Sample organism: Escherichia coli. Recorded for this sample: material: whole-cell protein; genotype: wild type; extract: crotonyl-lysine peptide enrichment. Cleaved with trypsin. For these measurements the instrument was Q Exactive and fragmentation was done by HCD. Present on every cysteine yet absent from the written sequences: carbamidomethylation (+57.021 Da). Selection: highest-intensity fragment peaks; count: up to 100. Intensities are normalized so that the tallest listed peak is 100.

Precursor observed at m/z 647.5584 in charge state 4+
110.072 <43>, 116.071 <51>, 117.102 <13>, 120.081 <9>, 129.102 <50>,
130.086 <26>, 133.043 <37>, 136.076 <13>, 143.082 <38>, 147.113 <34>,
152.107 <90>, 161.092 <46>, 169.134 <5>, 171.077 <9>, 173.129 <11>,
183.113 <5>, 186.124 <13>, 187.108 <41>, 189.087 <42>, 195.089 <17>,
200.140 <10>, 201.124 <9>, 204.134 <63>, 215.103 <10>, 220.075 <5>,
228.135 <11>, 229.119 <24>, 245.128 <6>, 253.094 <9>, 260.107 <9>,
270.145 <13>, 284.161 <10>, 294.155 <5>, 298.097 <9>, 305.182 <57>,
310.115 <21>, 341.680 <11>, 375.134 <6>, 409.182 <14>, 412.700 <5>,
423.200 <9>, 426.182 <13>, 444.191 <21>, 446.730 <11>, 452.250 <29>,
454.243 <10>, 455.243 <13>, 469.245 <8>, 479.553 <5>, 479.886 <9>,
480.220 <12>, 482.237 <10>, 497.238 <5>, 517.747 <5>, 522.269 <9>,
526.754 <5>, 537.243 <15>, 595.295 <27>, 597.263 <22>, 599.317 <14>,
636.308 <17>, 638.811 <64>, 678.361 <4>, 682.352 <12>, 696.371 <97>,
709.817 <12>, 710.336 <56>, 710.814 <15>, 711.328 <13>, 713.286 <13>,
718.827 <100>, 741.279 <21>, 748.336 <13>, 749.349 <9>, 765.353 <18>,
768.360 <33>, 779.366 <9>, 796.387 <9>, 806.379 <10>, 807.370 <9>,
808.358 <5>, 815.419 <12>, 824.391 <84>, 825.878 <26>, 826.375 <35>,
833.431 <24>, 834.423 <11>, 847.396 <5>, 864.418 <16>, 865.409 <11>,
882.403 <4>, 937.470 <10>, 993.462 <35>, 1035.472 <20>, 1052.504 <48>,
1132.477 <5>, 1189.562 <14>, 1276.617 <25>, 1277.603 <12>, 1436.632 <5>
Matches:
1) STVGHDLNLDVCSK[Crotonyl]CHPFFTGK | firm, 99%
Formula: C113H171N31O35S2 | Monoisotopic mass: 2586.1995 Da | Explained intensity: 73% | Cleavages seen: 17 of 21 | Protein's organism: Escherichia coli | Order not shown by the fragments: S1-T2, V3-H5, L7-N8
Ions assigned: immonium H at 110.072; immonium F at 120.081; y1-H2O at 129.102; y1-NH3 at 130.086; immonium C(cam) at 133.043; y1 at 147.113; a2 at 161.092; b2-H2O at 171.077; int. TV-CO at 173.129; int. TV-H2O at 183.113; y2-H2O at 186.124; y2-NH3 at 187.108; b2 at 189.087; int. GH at 195.089; int. LN-CO at 200.140; int. TV at 201.124; y2 at 204.134; int. DV at 215.103; int. LN at 228.135; int. DL at 229.119; int. PF at 245.128; int. HD at 253.094; int. VC at 260.107; b3-H2O at 270.145; int. SK[Crotonyl] at 284.161; int. VGH at 294.155; int. CH at 298.097; y3 at 305.182; int. GHD at 310.115; int. DVC at 375.134; int. VGHD at 409.182; b8^2 at 412.700; int. GHDL at 423.200; int. CSK[Crotonyl]-H2O at 426.182; int. CSK[Crotonyl] at 444.191; y4 at 452.250; a5 at 454.243; b9^2 at 469.245; y11^3 at 479.553; int. HDLN at 480.220; b5 at 482.237; y8^2 at 497.238; b10-H2O^2 at 517.747; b10^2 at 526.754; y9^2 at 595.295; b6 at 597.263; y5 at 599.317; y10^2 at 638.811; y6-H2O at 678.361; y6 at 696.371; y11-H2O^2 at 709.817; y11^2 at 718.827; y12^2 at 768.360; b8-H2O at 806.379; b8-NH3 at 807.370; y7-H2O at 815.419; b8 at 824.391; y13^2 at 825.878; y13^2+i at 826.375; y7 at 833.431; b9 at 937.470; y8 at 993.462; b10-NH3 at 1035.472; b10 at 1052.504; y10 at 1276.617; y11 at 1436.632